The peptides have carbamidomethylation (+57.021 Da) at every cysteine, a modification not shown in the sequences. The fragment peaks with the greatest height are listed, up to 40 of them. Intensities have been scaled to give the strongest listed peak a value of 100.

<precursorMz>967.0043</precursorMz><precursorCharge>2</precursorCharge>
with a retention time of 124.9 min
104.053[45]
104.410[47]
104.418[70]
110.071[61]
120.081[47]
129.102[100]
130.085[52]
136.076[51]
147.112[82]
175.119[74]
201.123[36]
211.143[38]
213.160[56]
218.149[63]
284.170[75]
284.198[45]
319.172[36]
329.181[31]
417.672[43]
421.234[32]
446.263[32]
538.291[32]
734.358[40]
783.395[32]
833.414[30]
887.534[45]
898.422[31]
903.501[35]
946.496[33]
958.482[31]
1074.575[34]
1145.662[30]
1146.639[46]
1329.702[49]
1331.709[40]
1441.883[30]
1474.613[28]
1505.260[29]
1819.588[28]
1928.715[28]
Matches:
1) (+27.99)-VRHPSEVLQVGQEVEAK | 85%
2) none of these | 15%
Chemical formula: C83H137N25O28
Cleavages seen: 9 of 16
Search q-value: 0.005
Taxon: Bordetella bronchiseptica
Precursor neutral mass: 1931.994 Da
Fragment assignments: imm H at 110.071; y1-H2O at 129.102; y1-NH3 at 130.085; y1 at 147.112; y2-NH3 at 201.123; y2 at 218.149; b2 at 284.170; y3-H2O at 329.181; b3 at 421.234; y4 at 446.263; b6 at 734.358; b7 at 833.414; b8 at 946.496; parent-NH3++ at 958.482; b9 at 1074.575

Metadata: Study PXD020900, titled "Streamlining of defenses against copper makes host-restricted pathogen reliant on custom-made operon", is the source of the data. Organism(s): Bordetella bronchiseptica. Digestion enzyme: trypsin. The peptides were measured on Q Exactive.